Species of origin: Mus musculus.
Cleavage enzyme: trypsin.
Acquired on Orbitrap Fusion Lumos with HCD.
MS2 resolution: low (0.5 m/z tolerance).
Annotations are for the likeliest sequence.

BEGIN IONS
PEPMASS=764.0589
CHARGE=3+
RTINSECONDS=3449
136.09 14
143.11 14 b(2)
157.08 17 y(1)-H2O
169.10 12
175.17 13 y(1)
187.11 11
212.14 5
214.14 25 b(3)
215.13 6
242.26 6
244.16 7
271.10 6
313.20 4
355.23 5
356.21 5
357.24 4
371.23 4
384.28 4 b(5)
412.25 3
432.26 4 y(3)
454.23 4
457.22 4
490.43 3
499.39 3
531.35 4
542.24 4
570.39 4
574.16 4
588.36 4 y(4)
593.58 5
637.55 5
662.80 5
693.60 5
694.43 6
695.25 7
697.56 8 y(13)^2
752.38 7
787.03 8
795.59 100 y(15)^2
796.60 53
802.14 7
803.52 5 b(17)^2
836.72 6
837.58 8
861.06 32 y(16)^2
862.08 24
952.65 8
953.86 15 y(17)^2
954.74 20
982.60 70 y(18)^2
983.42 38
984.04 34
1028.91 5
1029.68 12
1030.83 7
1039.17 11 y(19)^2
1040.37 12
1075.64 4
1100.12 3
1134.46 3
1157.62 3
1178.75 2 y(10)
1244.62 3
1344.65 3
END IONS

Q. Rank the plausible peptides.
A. AAAIGWMPVASGPMPAPPRQER (confidence 99%)

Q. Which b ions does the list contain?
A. b2, b3, b5 and b17.